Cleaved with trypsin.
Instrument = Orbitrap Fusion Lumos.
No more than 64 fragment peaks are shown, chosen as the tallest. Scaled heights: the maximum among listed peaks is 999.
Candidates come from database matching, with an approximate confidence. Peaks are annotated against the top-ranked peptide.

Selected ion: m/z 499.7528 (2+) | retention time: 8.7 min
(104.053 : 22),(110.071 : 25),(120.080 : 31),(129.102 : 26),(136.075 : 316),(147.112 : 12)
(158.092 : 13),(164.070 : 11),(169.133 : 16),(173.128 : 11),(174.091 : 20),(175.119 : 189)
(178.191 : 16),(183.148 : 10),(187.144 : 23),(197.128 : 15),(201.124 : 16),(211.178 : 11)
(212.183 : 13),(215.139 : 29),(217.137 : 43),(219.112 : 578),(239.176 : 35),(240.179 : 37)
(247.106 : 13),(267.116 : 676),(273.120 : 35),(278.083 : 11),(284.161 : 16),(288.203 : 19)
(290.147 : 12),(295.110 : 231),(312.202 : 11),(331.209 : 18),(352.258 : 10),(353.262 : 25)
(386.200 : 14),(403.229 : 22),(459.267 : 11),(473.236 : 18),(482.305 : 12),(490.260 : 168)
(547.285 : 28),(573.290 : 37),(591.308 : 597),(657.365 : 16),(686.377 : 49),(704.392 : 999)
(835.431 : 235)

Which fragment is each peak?
| m/z | ion |
|---|---|
| 104.053 | immonium M |
| 136.075 | immonium Y |
| 158.092 | y1-NH3 |
| 173.128 | int(SL-CO) |
| 175.119 | y1 |
| 187.144 | int(IT-CO) |
| 197.128 | int(IT-H2O) |
| 201.124 | int(SL) |
| 215.139 | int(IT) |
| 267.116 | a2 |
| 273.120 | y2-NH3 |
| 290.147 | y2 |
| 295.110 | b2 |
| 386.200 | y3-NH3 |
| 403.229 | y3 |
| 473.236 | y4-NH3 |
| 490.260 | y4 |
| 591.308 | y5 |
| 686.377 | y6-H2O |
| 704.392 | y6 |
| 835.431 | y7 |

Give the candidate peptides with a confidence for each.
YMITSLDR, very strong, 99%

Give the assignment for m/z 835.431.
The peak at m/z 835.431 is the ion y7, which here means the last 7 residues (MITSLDR), charge 1+.